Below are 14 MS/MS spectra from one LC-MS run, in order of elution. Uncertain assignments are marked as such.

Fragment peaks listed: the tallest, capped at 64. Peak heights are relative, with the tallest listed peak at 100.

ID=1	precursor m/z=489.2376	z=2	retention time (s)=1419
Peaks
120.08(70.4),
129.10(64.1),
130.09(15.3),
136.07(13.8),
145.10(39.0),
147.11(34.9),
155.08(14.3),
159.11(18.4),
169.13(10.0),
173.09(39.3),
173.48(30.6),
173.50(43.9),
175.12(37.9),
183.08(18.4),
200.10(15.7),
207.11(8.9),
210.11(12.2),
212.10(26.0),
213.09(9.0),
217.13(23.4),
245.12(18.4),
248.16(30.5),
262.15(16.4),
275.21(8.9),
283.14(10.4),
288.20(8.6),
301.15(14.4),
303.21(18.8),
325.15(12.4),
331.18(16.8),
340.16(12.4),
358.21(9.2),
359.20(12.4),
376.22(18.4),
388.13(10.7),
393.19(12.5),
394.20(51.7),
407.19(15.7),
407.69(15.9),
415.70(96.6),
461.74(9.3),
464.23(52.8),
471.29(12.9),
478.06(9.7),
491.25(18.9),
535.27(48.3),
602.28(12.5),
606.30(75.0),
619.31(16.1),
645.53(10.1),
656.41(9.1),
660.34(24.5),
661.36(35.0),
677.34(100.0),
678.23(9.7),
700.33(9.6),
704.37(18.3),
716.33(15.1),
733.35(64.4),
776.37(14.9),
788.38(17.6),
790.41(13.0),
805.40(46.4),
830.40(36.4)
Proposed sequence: FPNQN(+0.98)QTK (0.99)
Fragment matches: 120.08 (imm F), 129.10 (y1-H2O+), 130.09 (y1-NH3+), 147.11 (y1+), 217.13 (a2+), 245.12 (b2+), 248.16 (y2+), 301.15 (y5-H2O++), 340.16 (int(PNQ)), 358.21 (y3-H2O+), 359.20 (y3-NH3+), 376.22 (y3+), 407.19 (y7-NH3++), 407.69 (y7-NH3++ isotope), 415.70 (y7++), 491.25 (y4+), 602.28 (y5-NH3+), 619.31 (y5+), 716.33 (y6-NH3+), 733.35 (y6+), 830.40 (y7+)

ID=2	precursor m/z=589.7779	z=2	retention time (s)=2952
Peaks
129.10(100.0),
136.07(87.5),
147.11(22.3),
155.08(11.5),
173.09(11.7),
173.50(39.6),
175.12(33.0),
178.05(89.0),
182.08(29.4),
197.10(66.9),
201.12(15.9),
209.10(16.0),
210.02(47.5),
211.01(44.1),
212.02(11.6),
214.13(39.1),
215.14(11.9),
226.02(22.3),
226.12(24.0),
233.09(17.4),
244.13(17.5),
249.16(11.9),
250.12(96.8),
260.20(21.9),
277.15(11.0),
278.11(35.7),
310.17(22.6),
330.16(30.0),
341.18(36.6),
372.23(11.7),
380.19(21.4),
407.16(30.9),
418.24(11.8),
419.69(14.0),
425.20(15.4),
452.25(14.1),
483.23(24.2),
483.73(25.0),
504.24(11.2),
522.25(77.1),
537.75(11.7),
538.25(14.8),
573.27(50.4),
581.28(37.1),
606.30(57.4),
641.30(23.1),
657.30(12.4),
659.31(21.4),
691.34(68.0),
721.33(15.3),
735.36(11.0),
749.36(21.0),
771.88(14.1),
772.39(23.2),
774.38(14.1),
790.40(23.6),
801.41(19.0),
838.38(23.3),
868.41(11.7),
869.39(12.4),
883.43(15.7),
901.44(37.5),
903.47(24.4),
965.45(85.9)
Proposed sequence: NYELHPDKY (0.99)
Fragment matches: 136.07 (imm Y), 182.08 (y1+), 250.12 (a2+), 278.11 (b2+), 310.17 (y2+), 330.16 (y5++), 341.18 (int(PDK)), 380.19 (int(ELH)), 407.16 (b3+), 425.20 (y3+), 504.24 (y4-H2O+), 522.25 (y4+), 641.30 (y5-H2O+), 657.30 (b5+), 659.31 (y5+), 772.39 (y6+), 883.43 (y7-H2O+), 901.44 (y7+)

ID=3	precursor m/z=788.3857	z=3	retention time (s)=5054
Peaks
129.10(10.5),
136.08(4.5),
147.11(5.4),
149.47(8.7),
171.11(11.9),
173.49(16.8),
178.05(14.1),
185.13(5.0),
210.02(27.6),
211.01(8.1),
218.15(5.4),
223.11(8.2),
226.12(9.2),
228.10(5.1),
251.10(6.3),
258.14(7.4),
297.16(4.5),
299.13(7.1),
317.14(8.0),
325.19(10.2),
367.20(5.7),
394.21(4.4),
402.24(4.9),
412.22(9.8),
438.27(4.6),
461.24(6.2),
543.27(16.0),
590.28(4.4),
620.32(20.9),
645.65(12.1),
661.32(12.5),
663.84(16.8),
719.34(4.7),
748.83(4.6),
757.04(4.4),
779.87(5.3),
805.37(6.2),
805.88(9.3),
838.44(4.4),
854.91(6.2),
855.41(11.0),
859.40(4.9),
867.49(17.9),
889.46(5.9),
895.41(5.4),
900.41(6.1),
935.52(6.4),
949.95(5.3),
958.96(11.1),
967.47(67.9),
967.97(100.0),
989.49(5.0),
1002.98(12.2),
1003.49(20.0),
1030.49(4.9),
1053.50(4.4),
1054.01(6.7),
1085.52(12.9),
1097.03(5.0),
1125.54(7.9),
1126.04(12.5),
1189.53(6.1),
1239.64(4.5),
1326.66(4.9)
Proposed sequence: unassigned

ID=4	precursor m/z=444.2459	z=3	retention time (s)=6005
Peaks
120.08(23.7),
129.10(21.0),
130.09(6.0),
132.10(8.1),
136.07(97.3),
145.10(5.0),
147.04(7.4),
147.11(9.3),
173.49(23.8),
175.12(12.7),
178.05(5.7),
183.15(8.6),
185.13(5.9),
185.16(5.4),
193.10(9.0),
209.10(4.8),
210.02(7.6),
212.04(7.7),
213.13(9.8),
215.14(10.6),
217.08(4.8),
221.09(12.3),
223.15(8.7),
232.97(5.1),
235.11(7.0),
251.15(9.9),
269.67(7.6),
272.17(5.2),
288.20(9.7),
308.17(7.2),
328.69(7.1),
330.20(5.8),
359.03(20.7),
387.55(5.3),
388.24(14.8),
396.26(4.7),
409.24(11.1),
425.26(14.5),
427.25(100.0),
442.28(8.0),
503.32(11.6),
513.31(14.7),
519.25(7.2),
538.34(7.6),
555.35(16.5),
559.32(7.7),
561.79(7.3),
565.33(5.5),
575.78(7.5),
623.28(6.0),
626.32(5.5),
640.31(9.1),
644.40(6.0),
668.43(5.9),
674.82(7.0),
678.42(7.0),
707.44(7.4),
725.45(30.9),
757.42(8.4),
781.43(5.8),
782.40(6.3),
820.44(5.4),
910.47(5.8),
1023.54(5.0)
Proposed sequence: VAHIEQDIHLR (0.90)
Fragment matches: 175.12 (y1+), 213.13 (y3++), 269.67 (y4++), 288.20 (y2+), 308.17 (b3+), 425.26 (y3+), 538.34 (y4+), 781.43 (y6+), 910.47 (y7+), 1023.54 (y8+)

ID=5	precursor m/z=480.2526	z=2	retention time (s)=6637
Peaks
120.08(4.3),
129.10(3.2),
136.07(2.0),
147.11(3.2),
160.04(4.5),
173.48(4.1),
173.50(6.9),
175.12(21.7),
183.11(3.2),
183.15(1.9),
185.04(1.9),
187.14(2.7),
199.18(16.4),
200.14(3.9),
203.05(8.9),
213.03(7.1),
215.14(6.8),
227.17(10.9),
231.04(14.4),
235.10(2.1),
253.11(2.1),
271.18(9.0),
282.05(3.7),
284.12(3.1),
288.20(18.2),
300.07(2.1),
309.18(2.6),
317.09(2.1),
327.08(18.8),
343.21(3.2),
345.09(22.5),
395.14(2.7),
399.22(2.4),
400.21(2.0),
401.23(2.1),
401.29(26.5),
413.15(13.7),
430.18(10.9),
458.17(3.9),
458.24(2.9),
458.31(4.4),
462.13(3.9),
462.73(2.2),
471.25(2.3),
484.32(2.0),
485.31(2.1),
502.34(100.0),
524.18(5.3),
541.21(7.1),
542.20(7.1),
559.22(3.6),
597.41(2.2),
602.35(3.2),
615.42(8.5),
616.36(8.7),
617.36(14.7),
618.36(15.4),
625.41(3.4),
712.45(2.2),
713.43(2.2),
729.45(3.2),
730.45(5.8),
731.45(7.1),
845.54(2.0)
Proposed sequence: none found

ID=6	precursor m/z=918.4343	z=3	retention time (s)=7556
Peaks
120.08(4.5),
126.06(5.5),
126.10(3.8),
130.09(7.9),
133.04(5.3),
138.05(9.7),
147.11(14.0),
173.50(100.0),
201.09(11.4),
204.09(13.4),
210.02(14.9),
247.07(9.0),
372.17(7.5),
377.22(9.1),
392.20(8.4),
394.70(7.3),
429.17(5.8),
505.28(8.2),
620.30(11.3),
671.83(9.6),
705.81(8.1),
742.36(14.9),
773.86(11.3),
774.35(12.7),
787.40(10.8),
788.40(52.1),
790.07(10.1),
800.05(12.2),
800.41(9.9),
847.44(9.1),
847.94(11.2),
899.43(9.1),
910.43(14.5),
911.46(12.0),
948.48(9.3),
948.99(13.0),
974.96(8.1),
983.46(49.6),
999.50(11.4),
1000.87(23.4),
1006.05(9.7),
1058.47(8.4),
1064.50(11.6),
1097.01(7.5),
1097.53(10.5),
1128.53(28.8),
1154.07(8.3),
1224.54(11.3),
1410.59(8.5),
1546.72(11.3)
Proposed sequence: MDLSLN(+0.98)IPANHPPQEESC(+57.02)GSSLLSR (0.60)
Fragment matches: 133.04 (imm C(cam)), 247.07 (b2+), 429.17 (b4-H2O+), 773.86 (y14++), 774.35 (y14++ isotope), 788.40 (b7+), 974.96 (y18-NH3++), 983.46 (y18++), 1097.53 (y20++), 1154.07 (y21++), 1224.54 (y11+), 1546.72 (y14+)

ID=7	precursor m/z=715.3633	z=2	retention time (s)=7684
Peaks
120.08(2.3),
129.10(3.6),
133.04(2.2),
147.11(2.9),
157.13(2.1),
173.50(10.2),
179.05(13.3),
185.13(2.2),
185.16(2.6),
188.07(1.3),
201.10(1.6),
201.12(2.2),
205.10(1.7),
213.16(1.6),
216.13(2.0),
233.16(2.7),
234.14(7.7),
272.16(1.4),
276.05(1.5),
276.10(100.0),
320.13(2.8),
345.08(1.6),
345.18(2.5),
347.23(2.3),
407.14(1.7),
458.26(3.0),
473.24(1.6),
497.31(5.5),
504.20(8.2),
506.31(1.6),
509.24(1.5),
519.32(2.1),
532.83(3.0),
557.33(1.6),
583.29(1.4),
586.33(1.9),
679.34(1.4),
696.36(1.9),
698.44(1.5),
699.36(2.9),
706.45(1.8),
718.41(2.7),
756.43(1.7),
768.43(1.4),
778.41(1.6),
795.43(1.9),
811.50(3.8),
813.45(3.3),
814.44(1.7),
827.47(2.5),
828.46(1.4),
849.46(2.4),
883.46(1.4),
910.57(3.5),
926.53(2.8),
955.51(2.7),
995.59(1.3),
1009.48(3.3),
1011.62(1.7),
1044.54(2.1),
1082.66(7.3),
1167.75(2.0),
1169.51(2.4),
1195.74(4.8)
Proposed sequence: VISTGVQAGIPMPC(+57.02) (0.99)
Fragment matches: 133.04 (imm C(cam)), 179.05 (y1+), 185.16 (a2+), 201.12 (int(IS)), 213.16 (b2+), 276.10 (y2+), 345.18 (int(STGV)), 407.14 (y3+), 458.26 (b5+), 504.20 (y4+), 557.33 (b6+), 756.43 (b8+), 795.43 (b9-H2O+), 813.45 (b9+), 926.53 (b10+)

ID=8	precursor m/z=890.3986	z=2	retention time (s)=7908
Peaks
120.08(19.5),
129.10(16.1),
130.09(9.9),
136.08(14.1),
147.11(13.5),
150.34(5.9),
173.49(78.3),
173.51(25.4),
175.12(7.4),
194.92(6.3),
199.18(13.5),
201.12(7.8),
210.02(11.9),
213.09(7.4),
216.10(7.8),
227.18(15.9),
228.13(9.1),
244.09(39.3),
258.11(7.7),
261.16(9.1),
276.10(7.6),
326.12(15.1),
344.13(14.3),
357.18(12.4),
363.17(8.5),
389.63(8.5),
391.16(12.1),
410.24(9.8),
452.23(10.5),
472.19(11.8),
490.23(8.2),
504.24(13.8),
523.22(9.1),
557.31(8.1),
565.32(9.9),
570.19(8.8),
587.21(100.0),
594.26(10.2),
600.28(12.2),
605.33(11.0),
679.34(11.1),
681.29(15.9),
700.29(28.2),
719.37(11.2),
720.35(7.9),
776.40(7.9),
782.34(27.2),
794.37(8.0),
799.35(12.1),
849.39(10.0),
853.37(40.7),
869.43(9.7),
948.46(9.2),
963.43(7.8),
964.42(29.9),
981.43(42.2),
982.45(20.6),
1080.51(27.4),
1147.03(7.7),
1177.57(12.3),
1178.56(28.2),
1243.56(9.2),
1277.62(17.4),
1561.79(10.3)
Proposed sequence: C(+39.99)TVQDLVQATSAC(+57.02)ESK (0.70)
Fragment matches: 129.10 (y1-H2O+), 130.09 (y1-NH3+), 147.11 (y1+), 201.12 (int(TV)), 216.10 (int(QD-CO)), 228.13 (int(VQ)), 244.09 (int(QD)), 326.12 (b3-H2O+), 344.13 (b3+), 357.18 (int(QDL)), 472.19 (b4+), 523.22 (y4+), 570.19 (b5-NH3+), 587.21 (b5+), 594.26 (y5+), 681.29 (y6+), 700.29 (b6+), 782.34 (y7+), 799.35 (b7+), 853.37 (y8+), 963.43 (y9-H2O+), 964.42 (y9-NH3+), 981.43 (y9+), 1080.51 (y10+)

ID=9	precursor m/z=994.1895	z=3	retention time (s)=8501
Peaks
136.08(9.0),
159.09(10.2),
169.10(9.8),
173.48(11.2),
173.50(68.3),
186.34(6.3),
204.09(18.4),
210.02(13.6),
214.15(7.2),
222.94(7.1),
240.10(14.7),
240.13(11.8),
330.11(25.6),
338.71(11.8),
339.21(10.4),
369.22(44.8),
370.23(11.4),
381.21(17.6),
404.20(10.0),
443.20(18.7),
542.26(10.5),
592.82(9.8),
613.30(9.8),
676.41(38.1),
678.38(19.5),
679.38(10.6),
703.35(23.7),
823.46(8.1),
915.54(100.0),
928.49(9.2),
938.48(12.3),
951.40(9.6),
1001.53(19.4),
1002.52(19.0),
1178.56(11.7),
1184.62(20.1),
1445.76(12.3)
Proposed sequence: SPPVPVTPPEPPPTAGEDEGLPAAPPIPPR at M+1 (0.60)
Fragment matches: 240.13 (int(PAA)), 338.71 (y6++), 369.22 (y3+), 381.21 (b4+), 676.41 (y6+), 678.38 (b7+), 915.54 (y9+), 1001.53 (b10+)

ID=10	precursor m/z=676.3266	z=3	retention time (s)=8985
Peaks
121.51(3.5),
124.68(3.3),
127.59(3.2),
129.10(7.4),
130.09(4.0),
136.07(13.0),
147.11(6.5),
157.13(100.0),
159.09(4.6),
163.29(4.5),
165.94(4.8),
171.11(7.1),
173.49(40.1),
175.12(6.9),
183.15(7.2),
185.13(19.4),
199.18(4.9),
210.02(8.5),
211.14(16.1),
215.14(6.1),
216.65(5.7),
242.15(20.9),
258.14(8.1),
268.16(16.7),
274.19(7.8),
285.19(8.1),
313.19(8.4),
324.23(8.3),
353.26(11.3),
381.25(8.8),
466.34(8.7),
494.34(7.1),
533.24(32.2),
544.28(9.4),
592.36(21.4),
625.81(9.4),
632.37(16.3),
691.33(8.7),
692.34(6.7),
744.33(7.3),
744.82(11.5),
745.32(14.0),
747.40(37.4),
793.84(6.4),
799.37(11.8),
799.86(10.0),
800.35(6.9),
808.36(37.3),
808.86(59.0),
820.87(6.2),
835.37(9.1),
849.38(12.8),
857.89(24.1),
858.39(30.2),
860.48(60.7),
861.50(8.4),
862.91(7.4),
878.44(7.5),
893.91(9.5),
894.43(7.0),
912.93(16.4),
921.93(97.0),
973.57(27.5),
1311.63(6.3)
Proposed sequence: AIGAVPLIQGEYMIPC(+57.02)EK, carrying a calcium ion in place of two protons (+37.947 Da) at an undetermined site (0.40)
Fragment matches: 129.10 (y1-H2O+), 130.09 (y1-NH3+), 136.07 (imm Y), 147.11 (y1+), 157.13 (a2+), 171.11 (int(IG)), 183.15 (int(PL-CO)), 185.13 (b2+), 211.14 (int(PL)), 242.15 (b3+), 258.14 (y2-H2O+), 268.16 (int(AVP)), 285.19 (a4+), 313.19 (b4+), 324.23 (int(PLI)), 381.25 (int(AVPL)), 533.24 (y4+), 799.37 (y13-H2O++), 799.86 (y13-NH3++), 808.36 (y13++), 808.86 (y13++ isotope), 849.38 (y14-NH3++), 857.89 (y14++), 858.39 (y14++ isotope), 912.93 (y16-H2O++), 921.93 (y16++)

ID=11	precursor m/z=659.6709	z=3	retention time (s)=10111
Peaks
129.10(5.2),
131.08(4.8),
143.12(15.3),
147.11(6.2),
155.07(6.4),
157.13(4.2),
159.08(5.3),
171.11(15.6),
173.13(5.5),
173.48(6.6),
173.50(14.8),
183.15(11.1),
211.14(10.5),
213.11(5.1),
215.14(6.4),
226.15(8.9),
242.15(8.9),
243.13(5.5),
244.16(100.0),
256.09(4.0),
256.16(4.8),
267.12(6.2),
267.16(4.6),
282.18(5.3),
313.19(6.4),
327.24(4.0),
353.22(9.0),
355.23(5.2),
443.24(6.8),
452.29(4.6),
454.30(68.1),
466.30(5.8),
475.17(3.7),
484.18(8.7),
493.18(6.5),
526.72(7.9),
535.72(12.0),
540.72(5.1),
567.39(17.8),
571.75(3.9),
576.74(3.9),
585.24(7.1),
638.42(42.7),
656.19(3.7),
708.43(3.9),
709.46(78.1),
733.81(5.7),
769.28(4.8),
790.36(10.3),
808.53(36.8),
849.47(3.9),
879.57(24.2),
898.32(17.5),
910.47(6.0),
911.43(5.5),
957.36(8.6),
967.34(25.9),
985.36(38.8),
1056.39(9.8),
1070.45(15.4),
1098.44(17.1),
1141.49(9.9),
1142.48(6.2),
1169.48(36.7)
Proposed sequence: GTDEC(+57.02)AIESIAVAAIPIPK, carrying a sodium ion in place of a proton (+21.982 Da) at an undetermined site (0.90)
Fragment matches: 129.10 (y1-H2O+), 131.08 (a2+), 143.12 (int(AV-CO)), 147.11 (y1+), 159.08 (b2+), 171.11 (int(AV)), 183.15 (int(IP-CO)), 211.14 (int(IP)), 215.14 (int(IE-CO)), 226.15 (y2-H2O+), 242.15 (int(AVA)), 243.13 (int(IE)), 244.16 (y2+), 256.16 (int(AAI)), 282.18 (int(AIP)), 313.19 (int(AVAA)), 353.22 (int(AAIP)), 355.23 (y7++), 454.30 (y4+), 567.39 (y5+), 638.42 (y6+), 656.19 (b6+), 709.46 (y7+), 769.28 (b7+), 808.53 (y8+), 879.57 (y9+), 898.32 (b8+), 957.36 (a9+), 967.34 (b9-H2O+), 985.36 (b9+), 1070.45 (a10+), 1098.44 (b10+), 1141.49 (a11+), 1169.48 (b11+)

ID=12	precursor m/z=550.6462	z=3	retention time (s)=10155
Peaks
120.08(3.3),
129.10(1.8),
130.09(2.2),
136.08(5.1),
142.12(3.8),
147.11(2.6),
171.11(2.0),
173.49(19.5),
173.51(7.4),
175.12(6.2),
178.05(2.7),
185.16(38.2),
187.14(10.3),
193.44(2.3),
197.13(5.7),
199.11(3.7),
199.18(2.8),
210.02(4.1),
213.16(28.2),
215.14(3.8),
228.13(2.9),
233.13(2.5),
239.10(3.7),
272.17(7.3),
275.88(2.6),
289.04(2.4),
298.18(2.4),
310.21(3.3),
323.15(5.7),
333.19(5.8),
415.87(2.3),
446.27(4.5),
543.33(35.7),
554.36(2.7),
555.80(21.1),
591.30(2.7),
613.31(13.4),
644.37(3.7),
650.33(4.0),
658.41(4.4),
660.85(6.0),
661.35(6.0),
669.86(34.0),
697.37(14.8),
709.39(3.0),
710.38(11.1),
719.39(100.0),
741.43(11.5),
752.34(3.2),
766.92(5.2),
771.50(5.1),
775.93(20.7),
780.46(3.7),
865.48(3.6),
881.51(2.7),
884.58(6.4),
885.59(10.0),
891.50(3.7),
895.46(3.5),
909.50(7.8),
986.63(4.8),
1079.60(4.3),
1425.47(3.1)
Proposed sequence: VLVLDFVTPTPLGTR plus a sodium ion in place of a proton (+21.982 Da), site not determined (0.90)
Fragment matches: 120.08 (imm F), 171.11 (int(LG)), 175.12 (y1+), 185.16 (a2+), 199.11 (int(TP)), 213.16 (b2+), 272.17 (y5++), 298.18 (int(VTP)), 333.19 (y3+), 446.27 (y4+), 543.33 (y5+), 613.31 (y11++), 644.37 (y6+), 660.85 (y12-H2O++), 661.35 (y12-NH3++), 669.86 (y12++), 709.39 (b6+), 710.38 (y13-H2O++), 719.39 (y13++), 741.43 (y7+), 766.92 (y14-H2O++), 775.93 (y14++), 881.51 (a8+), 891.50 (b8-H2O+), 909.50 (b8+)

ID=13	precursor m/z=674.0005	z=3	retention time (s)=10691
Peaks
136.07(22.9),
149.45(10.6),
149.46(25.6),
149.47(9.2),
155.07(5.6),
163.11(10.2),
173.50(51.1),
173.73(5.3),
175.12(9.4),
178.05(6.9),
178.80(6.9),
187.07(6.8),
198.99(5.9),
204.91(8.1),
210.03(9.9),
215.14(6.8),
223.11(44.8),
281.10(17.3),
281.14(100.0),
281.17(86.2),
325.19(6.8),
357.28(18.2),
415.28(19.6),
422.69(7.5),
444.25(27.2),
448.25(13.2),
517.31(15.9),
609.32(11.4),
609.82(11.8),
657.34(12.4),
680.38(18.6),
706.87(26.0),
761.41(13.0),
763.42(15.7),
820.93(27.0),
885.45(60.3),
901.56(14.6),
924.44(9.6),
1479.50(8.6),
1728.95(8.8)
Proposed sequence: SYEDLVTSTLQEALATTR with a sodium ion in place of a proton (+21.982 Da) (unlocalised) (0.40)
Fragment matches: 136.07 (imm Y), 175.12 (y1+), 223.11 (a2+), 281.17 (y5++), 448.25 (y4+), 657.34 (y12++), 706.87 (y13++), 763.42 (y14++), 820.93 (y15++), 885.45 (y16++)

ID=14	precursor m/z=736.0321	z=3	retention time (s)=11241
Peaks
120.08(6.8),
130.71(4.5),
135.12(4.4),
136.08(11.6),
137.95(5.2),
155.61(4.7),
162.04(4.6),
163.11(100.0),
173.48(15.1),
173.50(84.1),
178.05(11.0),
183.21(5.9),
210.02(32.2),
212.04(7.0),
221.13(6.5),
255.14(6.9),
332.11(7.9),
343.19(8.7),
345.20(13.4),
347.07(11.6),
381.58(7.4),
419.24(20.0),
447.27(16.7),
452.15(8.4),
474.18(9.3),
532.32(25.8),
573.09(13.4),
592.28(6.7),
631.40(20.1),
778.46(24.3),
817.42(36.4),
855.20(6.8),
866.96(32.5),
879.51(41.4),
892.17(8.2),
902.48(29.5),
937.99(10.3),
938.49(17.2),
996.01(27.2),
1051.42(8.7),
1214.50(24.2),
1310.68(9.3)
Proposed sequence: DTDAAVGDNIGYITFVLFPR with a sodium ion in place of a proton (+21.982 Da) (unlocalised) (0.90)
Fragment matches: 120.08 (imm F), 136.08 (imm Y), 255.14 (y2-NH3+), 332.11 (b3+), 419.24 (y3+), 474.18 (b5+), 532.32 (y4+), 631.40 (y5+), 778.46 (y6+), 817.42 (y14++), 866.96 (y15++), 879.51 (y7+), 902.48 (y16++), 937.99 (y17++), 938.49 (y17++ isotope), 1051.42 (b11+), 1214.50 (b12+)

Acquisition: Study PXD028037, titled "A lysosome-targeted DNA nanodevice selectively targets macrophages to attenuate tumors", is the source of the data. Sample: Mus musculus. Enzymatic digestion was performed using trypsin. Acquisition details: instrument Orbitrap Fusion Lumos, fragmentation HCD.